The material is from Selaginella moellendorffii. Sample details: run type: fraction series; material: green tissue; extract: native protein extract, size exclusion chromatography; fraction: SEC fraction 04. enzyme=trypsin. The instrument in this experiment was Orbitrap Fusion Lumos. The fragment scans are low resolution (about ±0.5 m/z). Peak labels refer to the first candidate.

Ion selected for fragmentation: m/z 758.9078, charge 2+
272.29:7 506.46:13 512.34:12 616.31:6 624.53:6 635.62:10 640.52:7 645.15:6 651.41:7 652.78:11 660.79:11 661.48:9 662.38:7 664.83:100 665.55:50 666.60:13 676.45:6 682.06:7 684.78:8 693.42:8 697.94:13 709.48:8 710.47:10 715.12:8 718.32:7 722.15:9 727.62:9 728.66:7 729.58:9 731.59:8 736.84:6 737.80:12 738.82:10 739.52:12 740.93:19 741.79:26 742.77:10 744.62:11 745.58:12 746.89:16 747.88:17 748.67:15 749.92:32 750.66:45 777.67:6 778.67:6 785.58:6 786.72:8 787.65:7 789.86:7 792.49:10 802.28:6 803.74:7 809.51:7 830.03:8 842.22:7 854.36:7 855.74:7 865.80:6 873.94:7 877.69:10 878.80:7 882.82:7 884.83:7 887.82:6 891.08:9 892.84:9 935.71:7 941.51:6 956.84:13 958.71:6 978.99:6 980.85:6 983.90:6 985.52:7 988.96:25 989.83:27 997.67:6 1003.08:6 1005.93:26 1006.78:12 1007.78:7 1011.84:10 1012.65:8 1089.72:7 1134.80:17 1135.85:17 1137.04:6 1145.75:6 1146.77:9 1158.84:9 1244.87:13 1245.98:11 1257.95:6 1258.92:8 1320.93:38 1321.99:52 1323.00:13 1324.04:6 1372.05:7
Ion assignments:
- y4, 506.46
- y5, 635.62
- y6, 748.67
- y7, 877.69
- y9, 1134.80
- y10, 1320.93
- y11^2, 710.47
- b4, 512.34
- b5, 640.52
- b9, 1158.84
- y6-NH3, 731.59
- precursor-H2O^2, 749.92
Proposed peptides: {"PVWEQEIEFVLK": "99%"}
Molecular formula: C73H109N15O20; Monoisotopic mass: 1515.7973 Da; Mass error: +2.4 ppm; Share of listed intensity explained: 15%; Measured neutral mass: 1515.801 Da; Order taken from the database: V10-K12